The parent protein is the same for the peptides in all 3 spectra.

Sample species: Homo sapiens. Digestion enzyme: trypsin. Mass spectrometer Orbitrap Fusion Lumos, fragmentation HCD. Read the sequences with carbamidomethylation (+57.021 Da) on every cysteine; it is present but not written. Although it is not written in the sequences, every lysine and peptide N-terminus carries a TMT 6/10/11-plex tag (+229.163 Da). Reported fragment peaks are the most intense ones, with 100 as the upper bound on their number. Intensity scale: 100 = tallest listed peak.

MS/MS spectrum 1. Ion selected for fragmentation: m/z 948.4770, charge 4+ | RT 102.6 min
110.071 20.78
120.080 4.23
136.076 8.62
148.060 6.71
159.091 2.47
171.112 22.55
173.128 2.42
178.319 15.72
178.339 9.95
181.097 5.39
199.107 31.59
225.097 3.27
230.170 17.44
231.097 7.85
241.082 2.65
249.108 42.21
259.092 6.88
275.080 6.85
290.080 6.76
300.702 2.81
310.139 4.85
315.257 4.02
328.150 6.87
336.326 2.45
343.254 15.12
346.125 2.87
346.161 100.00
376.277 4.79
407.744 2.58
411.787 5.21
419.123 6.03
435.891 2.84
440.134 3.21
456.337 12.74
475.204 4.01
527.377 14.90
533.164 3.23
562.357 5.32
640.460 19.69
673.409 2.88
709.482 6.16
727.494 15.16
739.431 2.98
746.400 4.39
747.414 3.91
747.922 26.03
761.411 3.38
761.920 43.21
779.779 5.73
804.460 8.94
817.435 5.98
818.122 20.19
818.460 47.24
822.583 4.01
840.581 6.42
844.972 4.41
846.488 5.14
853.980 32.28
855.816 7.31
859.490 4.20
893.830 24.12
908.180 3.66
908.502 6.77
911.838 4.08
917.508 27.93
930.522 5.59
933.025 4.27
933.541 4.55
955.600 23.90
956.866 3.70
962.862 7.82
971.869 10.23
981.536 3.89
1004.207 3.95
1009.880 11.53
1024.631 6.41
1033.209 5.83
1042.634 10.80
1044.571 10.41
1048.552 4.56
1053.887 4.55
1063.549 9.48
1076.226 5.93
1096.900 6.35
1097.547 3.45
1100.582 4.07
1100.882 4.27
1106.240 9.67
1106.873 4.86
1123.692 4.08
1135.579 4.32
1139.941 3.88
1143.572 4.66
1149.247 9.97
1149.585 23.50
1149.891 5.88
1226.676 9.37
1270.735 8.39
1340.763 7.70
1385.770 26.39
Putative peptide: LIALSIDSVEDHLAWSKDINAYNCEEPTE
ID confidence: 0.99
Annotation: 346.161 y_3, 818.460 b_13^2+, 761.920 b_12^2+, 249.108 y_2, 853.980 b_14^2+, 199.107 int. PT, 917.508 b_21^3+, 1385.770 b_11, 893.830 b_20^3+, 955.600 b_7, 1149.585 b_26^3+ M+1, 171.112 int. PT-28, 110.071 imm H, 818.122 b_18^3+, 640.460 b_4, 230.170 intact tag, 727.494 b_5, 343.254 b_1, 527.377 b_3, 456.337 b_2, 1009.880 b_23^3+, 1042.634 b_8, 971.869 b_22^3+, 1149.247 b_26^3+, 1106.240 b_25^3+, 1226.676 b_18^2+, 136.076 imm Y, 1270.735 b_10, 231.097 y_2-18, 855.816 b_19^3+, 259.092 int. EE, 328.150 y_3-18, 275.080 int. NC, 290.080 int. CE, 148.060 y_1, 840.581 b_6, 1024.631 b_8-18, 709.482 b_5-18, 419.123 int. CEE, 779.779 b_17^3+, 181.097 int. PT-18, 844.972 b_14-18^2+, 746.400 int. WSKD, 1123.692 b_9-18, 315.257 a_1, 475.204 y_4, 981.536 b_16-18^2+, 533.164 int. NCEE, 673.409 int. SKDI, 241.082 int. EE-18, 159.091 imm W

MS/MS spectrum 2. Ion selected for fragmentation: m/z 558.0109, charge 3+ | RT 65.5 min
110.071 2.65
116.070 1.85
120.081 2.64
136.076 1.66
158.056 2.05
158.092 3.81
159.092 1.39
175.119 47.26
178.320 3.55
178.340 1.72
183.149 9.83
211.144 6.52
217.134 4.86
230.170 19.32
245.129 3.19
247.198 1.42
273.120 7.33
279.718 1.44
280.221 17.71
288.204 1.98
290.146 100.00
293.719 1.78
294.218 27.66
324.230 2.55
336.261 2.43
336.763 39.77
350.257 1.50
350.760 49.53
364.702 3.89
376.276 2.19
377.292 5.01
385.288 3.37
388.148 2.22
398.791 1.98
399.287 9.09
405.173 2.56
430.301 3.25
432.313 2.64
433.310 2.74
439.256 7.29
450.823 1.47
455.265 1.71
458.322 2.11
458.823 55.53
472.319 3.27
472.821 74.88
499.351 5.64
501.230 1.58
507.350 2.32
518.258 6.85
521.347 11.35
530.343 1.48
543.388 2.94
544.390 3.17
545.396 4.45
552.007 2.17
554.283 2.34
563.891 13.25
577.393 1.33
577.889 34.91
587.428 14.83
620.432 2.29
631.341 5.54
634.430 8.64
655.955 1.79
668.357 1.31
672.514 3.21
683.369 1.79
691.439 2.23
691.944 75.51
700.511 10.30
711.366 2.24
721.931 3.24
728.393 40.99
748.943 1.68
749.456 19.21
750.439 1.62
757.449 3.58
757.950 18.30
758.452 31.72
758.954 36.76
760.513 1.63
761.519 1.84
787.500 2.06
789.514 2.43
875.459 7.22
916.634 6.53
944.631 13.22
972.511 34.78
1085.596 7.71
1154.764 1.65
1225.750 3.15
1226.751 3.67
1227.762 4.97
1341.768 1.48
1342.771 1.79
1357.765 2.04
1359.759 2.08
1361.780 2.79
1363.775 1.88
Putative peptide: KLPFPIIDDR
ID confidence: 0.99
Annotation: 290.146 y_2, 691.944 b_8^2+, 472.821 b_4^2+, 350.760 b_2^2+, 175.119 y_1, 728.393 y_6, 577.889 b_6^2+, 972.511 y_8, 294.218 b_1^2+, 230.170 intact tag, 749.456 b_9^2+, 587.428 b_1, 944.631 b_4, 521.347 b_5^2+, 700.511 b_2, 183.149 int. LP-28, 399.287 b_3^2+, 634.430 b_7^2+, 1085.596 y_9, 273.120 y_2-17, 439.256 int. PIID, 875.459 y_7, 518.258 y_4, 916.634 a_4, 211.144 int. LP, 631.341 y_5, 217.134 int. PF-28, 364.702 y_6^2+, 158.092 y_1-17, 672.514 a_2, 245.129 int. PF, 120.081 imm F, 405.173 y_3, 324.230 int. PII, 554.283 int. PIIDD, 711.366 y_6-17, 388.148 y_3-17, 552.007 parent-18^3+, 455.265 int. LPFP, 1154.764 b_6, 501.230 y_4-17

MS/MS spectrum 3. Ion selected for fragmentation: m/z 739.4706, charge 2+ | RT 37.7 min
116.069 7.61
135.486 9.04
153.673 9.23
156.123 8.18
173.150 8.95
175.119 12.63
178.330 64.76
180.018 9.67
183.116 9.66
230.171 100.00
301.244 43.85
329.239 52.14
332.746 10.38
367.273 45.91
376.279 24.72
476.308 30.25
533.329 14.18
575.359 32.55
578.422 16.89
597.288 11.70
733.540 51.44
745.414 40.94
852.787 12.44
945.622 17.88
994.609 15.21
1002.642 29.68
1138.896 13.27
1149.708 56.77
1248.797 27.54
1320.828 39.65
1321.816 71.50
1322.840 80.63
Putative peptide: VFGPDKK
ID confidence: 0.98
Annotation: 230.171 intact tag, 1149.708 y_6, 329.239 b_1, 733.540 y_2, 301.244 a_1, 745.414 b_5, 575.359 y_6^2+, 476.308 b_2, 1002.642 y_5, 376.279 y_1, 945.622 y_4, 533.329 b_3

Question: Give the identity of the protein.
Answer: Peroxiredoxin-6 (PRDX6, P30041).

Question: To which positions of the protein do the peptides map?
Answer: LIALSIDSVEDHLAWSKDINAYNCEEPTE (68-96), KLPFPIIDDR (97-106), VFGPDKK (136-142).

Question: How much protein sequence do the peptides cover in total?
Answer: 46 of 224 residues (21%).